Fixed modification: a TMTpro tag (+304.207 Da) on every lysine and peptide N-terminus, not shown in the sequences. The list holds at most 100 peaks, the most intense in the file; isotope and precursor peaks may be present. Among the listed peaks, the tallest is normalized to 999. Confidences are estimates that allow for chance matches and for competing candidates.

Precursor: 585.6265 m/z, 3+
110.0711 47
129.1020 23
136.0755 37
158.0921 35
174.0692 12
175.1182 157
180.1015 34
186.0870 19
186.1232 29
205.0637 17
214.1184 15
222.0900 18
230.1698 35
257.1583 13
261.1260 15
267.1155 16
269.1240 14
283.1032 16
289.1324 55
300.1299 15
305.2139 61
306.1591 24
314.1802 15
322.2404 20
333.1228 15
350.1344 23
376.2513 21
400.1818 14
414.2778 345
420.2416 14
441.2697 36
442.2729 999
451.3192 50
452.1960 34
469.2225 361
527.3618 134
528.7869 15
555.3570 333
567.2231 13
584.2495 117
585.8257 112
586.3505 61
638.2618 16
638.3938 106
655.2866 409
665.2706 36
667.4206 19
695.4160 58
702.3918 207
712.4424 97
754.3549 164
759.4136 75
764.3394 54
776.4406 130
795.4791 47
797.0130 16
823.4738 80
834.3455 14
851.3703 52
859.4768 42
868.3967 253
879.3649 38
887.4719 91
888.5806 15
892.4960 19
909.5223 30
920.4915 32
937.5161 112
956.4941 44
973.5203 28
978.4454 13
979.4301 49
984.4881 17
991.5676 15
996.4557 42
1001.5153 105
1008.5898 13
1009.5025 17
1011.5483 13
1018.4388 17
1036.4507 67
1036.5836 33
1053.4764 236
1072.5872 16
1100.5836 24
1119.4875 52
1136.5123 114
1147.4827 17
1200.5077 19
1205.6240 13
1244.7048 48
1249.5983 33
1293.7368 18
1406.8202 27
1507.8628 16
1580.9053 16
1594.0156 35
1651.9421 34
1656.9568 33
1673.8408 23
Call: HIM(ox)GQNVADYMR, almost certain
Monoisotopic mass: 1753.8565 Da
Share of listed intensity explained: 76%
Residues whose order the peaks leave open: A8-D9
Fragment matches:
442.2729 b(1)
655.2866 y(5)
469.2225 y(3)
414.2778 a(1)
555.3570 b(2)
868.3967 y(7)
1053.4764 y(9)
702.3918 b(3)
754.3549 y(6)
175.1182 y(1)
527.3618 a(2)
1136.5123 y(10)-CH4SO
937.5161 b(6)-CH4SO
638.3938 b(3)-CH4SO
1001.5153 b(6)
887.4719 b(5)
823.4738 b(5)-CH4SO
759.4136 b(4)
1036.4507 y(9)-NH3
305.2139 intact tag
695.4160 b(4)-CH4SO
289.1324 y(2)-NH3
851.3703 y(7)-NH3
979.4301 y(8)-NH3
110.0711 Imm-H
859.4768 a(5)
996.4557 y(8)
136.0755 Imm-Y
158.0921 y(1)-NH3
452.1960 y(3)-NH3
1036.5836 b(7)-CH4SO
1249.5983 y(11)-CH4SO
186.1232 internal-NV-CO
973.5203 a(6)
306.1591 y(2)
1100.5836 b(7)
350.1344 internal-ADY
186.0870 internal-GQ
1200.5077 y(10)
984.4881 b(6)-NH3
205.0637 internal-M(ox)G
638.2618 y(5)-NH3
1072.5872 a(7)
261.1260 internal-IM(ox)
300.1299 internal-GQN
333.1228 internal-M(ox)GQ
214.1184 internal-NV
400.1818 internal-NVAD
978.4454 y(8)-H2O
567.2231 y(4)-NH3

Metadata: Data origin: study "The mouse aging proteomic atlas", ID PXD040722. The sample under study is from Mus musculus. Experimental condition: strain: C57BL/6J; genotype: wild type; mixed in run: ages 6, 15, 24 and 30 months. Digest: trypsin. The instrument used was Orbitrap Fusion Lumos.